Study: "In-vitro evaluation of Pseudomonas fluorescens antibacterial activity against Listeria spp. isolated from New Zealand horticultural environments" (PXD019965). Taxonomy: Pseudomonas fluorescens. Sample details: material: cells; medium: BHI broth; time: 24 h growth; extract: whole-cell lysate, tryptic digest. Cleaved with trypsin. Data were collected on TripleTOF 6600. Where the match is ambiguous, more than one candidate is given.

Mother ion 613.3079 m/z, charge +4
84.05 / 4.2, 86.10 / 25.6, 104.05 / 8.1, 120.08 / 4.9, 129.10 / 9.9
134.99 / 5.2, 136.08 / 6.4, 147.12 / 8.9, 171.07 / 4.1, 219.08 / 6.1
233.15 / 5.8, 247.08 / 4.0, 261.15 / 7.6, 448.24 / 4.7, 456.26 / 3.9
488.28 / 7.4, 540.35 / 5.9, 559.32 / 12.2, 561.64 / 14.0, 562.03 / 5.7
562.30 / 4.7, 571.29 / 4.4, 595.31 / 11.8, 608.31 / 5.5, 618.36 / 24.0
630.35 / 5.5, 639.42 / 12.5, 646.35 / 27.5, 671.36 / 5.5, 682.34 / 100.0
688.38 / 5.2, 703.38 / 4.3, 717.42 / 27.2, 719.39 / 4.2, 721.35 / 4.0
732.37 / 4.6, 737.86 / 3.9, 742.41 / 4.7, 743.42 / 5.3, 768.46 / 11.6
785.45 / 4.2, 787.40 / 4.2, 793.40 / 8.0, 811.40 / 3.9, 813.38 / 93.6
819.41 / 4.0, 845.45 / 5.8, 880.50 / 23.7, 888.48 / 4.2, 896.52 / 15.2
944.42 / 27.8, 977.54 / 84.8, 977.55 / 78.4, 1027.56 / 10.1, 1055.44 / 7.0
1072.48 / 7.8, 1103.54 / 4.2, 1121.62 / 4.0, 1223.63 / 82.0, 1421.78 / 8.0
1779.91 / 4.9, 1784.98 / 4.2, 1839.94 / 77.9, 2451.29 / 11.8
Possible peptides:
1. LMAELLAAYNEKEEQASAEALR (confidence 90%)
Modifications: none; Error: -5.5 ppm; Share of listed intensity explained: 11%; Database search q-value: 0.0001; Precursor neutral mass: 2449.202 Da; Residues the ladder does not order: L1-L6, A8-Y9, N10-K12, Q15-A16, E19-R22
Peak labels: y4 at 488.28, y5 at 559.32, y6 at 646.35, y8 at 845.45, y10 at 1103.54, y13^2 at 737.86, b6 at 671.36, b7 at 742.41, Imm-L/I at 86.10, Imm-M at 104.05, Imm-Y at 136.08